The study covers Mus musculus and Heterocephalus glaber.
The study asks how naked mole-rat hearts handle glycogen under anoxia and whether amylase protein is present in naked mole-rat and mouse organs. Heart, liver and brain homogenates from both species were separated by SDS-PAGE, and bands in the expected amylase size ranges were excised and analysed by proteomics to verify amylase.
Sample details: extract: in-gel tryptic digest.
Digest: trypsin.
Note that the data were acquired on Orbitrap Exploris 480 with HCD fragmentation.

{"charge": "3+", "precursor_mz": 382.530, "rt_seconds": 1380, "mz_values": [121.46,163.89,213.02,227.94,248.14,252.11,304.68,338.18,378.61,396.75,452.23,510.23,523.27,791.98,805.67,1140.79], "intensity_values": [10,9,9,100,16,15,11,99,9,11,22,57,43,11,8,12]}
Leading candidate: SLHNAIGDYR
Match confidence: very likely, 90%
Formula: C49H76N16O16; Calculated monoisotopic mass: 1144.5625 Da; Bond coverage: 4 of 9; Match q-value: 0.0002; Measured neutral mass: 1144.568 Da; Residues whose order the peaks leave open: S1-H3, G7-R10
Assignments:
- 510.23: y4
- 338.18: b3
- 452.23: b4
- 523.27: b5
- 252.11: int HN